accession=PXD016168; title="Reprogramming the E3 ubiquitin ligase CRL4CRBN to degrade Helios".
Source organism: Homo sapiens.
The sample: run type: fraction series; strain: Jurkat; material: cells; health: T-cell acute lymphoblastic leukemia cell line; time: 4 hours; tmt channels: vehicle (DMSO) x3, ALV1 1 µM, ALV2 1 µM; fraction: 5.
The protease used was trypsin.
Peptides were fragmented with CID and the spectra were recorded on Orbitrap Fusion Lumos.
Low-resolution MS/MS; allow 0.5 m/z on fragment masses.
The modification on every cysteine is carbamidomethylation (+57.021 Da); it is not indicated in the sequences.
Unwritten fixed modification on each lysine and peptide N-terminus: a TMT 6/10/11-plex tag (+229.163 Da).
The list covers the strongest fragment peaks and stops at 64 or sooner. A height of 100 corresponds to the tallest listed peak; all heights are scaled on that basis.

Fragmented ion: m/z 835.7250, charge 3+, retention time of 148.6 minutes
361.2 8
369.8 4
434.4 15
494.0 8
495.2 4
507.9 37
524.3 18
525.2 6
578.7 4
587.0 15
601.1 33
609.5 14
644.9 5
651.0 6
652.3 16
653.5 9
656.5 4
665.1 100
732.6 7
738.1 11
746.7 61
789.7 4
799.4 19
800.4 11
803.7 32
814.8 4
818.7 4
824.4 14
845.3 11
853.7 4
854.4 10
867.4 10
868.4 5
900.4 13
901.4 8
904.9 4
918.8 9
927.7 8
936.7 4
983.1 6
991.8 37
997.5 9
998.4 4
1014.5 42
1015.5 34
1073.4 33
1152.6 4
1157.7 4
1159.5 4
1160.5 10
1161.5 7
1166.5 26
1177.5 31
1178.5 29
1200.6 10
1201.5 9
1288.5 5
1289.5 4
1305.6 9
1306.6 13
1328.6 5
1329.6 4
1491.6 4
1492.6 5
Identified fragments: {"y2 +WR": 361.2, "y3 +Y": 524.3, "y4 +Q": 652.3, "y5 +F": 799.4, "y6 +T": 900.4, "y8 +YN": 1177.5, "y9 +Q": 1305.6, "b4²⁺": 369.8, "b5 +E": 867.4, "b5²⁺": 434.4, "b7 +FW": 1200.6, "b7²⁺": 601.1, "b8 +Q": 1328.6, "b8²⁺": 665.1, "b10²⁺ +YN": 803.7, "b12²⁺ +TF": 927.7, "b13²⁺ +Q": 991.8, "b14²⁺ +Y": 1073.4, "y8-H2O": 1159.5, "y8-NH3": 1160.5, "b6²⁺ or y7²⁺": 507.9, "y10²⁺ or b9²⁺": 746.7, "b6-NH3 or y7-NH3": 997.5, "y7 or b6": 1014.5, "y3+i": 525.2, "y5+i": 800.4, "b5+i": 868.4, "y6+i": 901.4, "y8-NH3+i": 1161.5, "y8+i": 1178.5, "b7+i": 1201.5, "b8+i": 1329.6}
Proposed peptide: QHNEEFWQYNTFQYWR [high, 99%]
Elemental formula: C115[13C]4H154N29[15N]O31; Calculated monoisotopic mass: 2504.1501 Da; Precursor error: +1.2 ppm; Bond coverage: 9 of 15; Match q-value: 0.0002